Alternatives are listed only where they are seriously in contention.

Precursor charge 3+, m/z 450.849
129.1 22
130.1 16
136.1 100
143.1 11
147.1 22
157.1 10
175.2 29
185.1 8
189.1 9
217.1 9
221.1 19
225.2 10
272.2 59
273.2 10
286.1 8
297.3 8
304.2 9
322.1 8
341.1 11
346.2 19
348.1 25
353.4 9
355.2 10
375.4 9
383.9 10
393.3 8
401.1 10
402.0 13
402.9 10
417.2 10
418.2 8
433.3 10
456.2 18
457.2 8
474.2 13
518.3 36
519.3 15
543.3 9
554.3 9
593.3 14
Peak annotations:
mz,ion
175.2,y1
272.2,y2
554.3,y4
157.1,y1-H2O
456.2,y4-H3PO4
593.3,y5-H3PO4
185.1,b3-NH3
Top hit: GGSSEELHDS[Phospho]PR
Confidence in the match: 0.98
Molecular formula: C50H80N17O25P; Calculated mass: 1349.5249 Da; Intensity explained: 22%; Backbone bonds with an ion: 3 of 11; From protein: Hepatoma-derived growth factor-related protein 2 (Hdgfl2, Q3UMU9); Order taken from the database: G1-H8, D9-S10

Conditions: The sample analysed here came from Mus musculus. For these measurements the instrument was Orbitrap Fusion Lumos. Fragment masses are of low resolution, good to about 0.5 m/z.